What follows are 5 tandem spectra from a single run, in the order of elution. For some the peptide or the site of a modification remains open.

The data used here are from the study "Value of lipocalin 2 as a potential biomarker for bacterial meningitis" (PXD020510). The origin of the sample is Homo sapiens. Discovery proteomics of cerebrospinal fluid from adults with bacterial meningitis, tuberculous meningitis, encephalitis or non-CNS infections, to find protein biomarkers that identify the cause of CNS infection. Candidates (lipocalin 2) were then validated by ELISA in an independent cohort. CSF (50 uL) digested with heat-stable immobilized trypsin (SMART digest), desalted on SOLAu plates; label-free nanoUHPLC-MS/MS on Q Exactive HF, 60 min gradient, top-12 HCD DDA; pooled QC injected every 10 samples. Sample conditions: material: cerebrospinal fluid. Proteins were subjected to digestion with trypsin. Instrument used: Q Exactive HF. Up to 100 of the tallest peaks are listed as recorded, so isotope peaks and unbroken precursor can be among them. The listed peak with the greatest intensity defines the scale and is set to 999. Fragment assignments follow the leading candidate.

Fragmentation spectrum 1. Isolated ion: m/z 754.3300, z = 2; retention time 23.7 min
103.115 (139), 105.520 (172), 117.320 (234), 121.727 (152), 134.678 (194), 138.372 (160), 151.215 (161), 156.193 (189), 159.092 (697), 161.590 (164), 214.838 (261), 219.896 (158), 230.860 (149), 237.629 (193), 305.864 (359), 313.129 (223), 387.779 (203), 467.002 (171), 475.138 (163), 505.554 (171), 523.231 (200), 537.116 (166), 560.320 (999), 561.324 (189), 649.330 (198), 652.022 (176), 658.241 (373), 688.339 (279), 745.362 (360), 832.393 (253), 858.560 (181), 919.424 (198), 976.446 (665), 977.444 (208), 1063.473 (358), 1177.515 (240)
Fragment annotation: 159.092 -> Imm-W | 313.129 -> b3-H2O | 688.339 -> y7 | 745.362 -> y8 | 832.393 -> y9 | 919.424 -> y10 | 976.446 -> y11 | 977.444 -> y11 iso1 | 1063.473 -> y12 | 1177.515 -> y13
Shortlist:
* GSWNSGSSGPGSTGNR (high, 90%)
Protein: Fibrinogen alpha chain (FGA, P02671)

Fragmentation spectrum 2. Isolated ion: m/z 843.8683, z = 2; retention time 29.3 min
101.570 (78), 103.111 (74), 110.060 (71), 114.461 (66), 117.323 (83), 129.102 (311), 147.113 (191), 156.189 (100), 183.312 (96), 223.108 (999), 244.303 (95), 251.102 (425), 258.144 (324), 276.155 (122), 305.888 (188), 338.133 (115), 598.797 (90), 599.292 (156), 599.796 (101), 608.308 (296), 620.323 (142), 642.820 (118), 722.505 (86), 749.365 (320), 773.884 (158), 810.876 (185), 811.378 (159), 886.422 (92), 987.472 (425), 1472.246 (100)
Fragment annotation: 129.102 -> y1-H2O | 147.113 -> y1 | 223.108 -> a2 | 251.102 -> b2 | 258.144 -> y2-H2O | 276.155 -> y2 | 338.133 -> b3 | 620.323 -> y6 | 749.365 -> y7 | 886.422 -> y8
Shortlist:
* SYSCQVMHEGSTVEK at M+2 (high, 85%)
* SYSCQ[+0.9840]VMHEGSTVEK at M+1 (very low, 5%)
Protein: Immunoglobulin lambda-like polypeptide 1 (IGLL1, P15814)

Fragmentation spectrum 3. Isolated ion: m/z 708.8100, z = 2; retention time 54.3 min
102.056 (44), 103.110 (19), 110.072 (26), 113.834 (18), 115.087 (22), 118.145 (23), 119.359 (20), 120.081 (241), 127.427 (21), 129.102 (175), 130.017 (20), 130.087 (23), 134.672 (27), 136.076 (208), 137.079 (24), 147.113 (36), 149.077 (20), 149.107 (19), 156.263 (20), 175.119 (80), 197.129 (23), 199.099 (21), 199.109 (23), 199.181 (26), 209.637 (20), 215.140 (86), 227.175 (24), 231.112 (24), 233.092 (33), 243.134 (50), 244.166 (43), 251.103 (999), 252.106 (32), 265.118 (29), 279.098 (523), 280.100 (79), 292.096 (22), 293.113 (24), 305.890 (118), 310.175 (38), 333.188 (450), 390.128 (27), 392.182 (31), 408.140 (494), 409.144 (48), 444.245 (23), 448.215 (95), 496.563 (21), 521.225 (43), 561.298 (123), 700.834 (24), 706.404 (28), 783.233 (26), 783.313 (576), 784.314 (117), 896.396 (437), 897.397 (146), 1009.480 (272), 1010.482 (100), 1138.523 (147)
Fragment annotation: 102.056 -> Imm-E | 136.076 -> Imm-Y | 137.079 -> Imm-Y iso1 | 175.119 -> y1 | 199.181 -> internal-LL-CO | 215.140 -> internal-EL-CO | 227.175 -> internal-LL | 243.134 -> internal-EL | 251.103 -> a2 | 252.106 -> a2 iso1 | 265.118 -> internal-YE-CO | 279.098 -> b2 | 280.100 -> b2 iso1 | 293.113 -> internal-YE | 333.188 -> y3 | 390.128 -> b3-H2O | 408.140 -> b3 | 409.144 -> b3 iso1 | 448.215 -> y4 | 521.225 -> b4 | 561.298 -> y5 | 783.313 -> y6 | 784.314 -> y6 iso1 | 896.396 -> y7 | 897.397 -> y7 iso1 | 1009.480 -> y8 | 1010.482 -> y8 iso1 | 1138.523 -> y9
Shortlist:
* DYELLC[+119.0041]LDGTR (low, 40%)

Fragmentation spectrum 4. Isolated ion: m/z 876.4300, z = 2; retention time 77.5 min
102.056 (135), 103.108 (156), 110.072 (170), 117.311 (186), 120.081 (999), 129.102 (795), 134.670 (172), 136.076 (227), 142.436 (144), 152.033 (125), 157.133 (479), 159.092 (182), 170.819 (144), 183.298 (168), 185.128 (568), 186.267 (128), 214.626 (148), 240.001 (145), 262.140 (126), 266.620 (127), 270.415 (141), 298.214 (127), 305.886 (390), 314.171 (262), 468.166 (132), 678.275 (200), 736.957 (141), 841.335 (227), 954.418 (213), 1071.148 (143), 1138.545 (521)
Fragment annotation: 102.056 -> Imm-E | 129.102 -> y1-H2O | 136.076 -> Imm-Y | 157.133 -> a2 | 159.092 -> Imm-W | 185.128 -> b2 | 262.140 -> y2 | 298.214 -> internal-LAL | 314.171 -> b3 | 678.275 -> y5 | 841.335 -> y6 | 954.418 -> y7 | 1138.545 -> y9
Shortlist:
* ALEWLALIYWDDDK at M+1 (high, 90%)
Protein: Immunoglobulin heavy variable 2-5 (IGHV2-5, P01817)

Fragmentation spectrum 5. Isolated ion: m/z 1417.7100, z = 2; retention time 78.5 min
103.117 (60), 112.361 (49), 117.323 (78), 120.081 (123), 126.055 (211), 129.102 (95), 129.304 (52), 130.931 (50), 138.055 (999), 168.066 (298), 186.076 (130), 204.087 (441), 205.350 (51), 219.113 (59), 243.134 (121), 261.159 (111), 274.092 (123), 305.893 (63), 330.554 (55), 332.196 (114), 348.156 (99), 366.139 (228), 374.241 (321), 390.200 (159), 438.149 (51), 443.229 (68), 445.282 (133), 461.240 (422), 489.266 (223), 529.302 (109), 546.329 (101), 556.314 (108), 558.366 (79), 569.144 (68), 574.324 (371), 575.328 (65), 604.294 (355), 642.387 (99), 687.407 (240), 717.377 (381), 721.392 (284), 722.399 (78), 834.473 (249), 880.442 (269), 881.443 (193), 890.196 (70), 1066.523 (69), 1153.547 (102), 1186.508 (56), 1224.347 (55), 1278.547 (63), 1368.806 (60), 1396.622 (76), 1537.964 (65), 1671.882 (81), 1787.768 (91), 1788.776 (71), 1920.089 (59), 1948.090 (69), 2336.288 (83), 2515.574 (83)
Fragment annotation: 120.081 -> Imm-F | 129.102 -> y1-H2O | 219.113 -> internal-FA | 243.134 -> b2 | 261.159 -> internal-LF | 332.196 -> internal-FAL | 348.156 -> internal-EFA | 374.241 -> y3 | 390.200 -> b3 | 443.229 -> b4-H2O | 445.282 -> internal-FALL | 461.240 -> b4 | 489.266 -> y4 | 546.329 -> a5 | 556.314 -> b5-H2O | 574.324 -> b5 | 575.328 -> b5 iso1 | 604.294 -> y5 | 687.407 -> b6 | 717.377 -> y6 | 834.473 -> b7 | 880.442 -> y7 | 881.443 -> y7 iso1 | 1066.523 -> y8 | 1153.547 -> y9 | 1396.622 -> y11 | 1787.768 -> y14 | 1788.776 -> y14 iso1
Shortlist:
* LEFALLFLVFDENESWYLDDNIK at M+1 (very high, 99%)
Protein: Ceruloplasmin (CP, P00450)